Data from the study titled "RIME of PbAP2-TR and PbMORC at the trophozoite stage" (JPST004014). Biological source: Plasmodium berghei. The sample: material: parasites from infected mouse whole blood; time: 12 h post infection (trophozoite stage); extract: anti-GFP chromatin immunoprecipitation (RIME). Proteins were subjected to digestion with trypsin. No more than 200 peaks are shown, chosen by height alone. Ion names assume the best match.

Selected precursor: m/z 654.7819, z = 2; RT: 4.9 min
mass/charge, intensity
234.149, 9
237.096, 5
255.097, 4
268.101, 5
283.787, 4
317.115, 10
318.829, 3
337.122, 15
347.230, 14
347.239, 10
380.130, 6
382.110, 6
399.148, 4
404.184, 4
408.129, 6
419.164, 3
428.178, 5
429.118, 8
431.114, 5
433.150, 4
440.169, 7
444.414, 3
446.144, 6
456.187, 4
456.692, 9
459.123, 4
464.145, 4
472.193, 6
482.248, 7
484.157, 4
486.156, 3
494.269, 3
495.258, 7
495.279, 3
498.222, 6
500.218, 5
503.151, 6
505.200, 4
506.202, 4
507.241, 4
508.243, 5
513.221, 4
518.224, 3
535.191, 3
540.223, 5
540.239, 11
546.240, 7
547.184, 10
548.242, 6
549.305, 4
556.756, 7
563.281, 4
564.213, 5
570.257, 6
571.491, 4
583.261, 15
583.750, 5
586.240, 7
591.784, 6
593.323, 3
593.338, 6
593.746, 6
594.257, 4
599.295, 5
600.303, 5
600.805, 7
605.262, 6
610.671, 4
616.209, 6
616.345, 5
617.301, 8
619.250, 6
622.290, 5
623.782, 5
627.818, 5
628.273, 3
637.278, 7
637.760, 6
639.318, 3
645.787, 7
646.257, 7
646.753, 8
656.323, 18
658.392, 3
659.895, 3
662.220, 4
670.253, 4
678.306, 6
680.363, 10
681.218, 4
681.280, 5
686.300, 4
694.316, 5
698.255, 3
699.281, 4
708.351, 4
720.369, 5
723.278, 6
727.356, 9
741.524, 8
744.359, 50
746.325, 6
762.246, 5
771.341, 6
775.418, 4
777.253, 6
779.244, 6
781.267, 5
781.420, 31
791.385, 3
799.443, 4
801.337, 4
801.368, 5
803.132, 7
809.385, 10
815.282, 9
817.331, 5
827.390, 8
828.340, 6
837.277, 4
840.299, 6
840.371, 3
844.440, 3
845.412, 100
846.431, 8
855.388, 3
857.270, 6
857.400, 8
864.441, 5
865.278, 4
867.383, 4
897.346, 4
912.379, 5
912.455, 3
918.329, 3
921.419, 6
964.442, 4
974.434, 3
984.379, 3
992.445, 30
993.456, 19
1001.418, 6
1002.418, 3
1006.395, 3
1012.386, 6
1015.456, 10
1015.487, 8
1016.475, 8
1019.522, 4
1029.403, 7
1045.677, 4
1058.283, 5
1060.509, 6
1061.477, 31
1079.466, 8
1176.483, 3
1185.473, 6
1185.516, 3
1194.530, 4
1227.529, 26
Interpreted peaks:
m/z 234.149: y2
m/z 317.115: b3
m/z 347.230: y3
m/z 464.145: b4
m/z 494.269: y4
m/z 508.243: y9-CH4SO²⁺
m/z 540.239: y9²⁺
m/z 547.184: b5-H2O
m/z 639.318: y5-H2O
m/z 646.257: precursor-NH3²⁺
m/z 646.753: precursor-NH3²⁺+i
m/z 680.363: y6-CH4SO
m/z 744.359: y6
m/z 815.282: b7
m/z 827.390: y7-H2O
m/z 845.412: y7
m/z 974.434: y8-H2O
m/z 992.445: y8
m/z 993.456: y8+i
m/z 1061.477: y9-H2O
m/z 1079.466: y9
m/z 1176.483: y10-NH3
Candidate sequences: {"DNSM(ox)TSYM(ox)LSK": "99%"}
Theoretical neutral mass: 1307.5374 Da
Precursor mass error: +9.1 ppm
Matched intensity: 31%
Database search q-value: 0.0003
From protein: Heat shock protein 90, putative (HSP90, A0A0Y9VY91)
Taxon: Plasmodium berghei
Stretches of unproven order: D1-N2, S6-Y7, S10-K11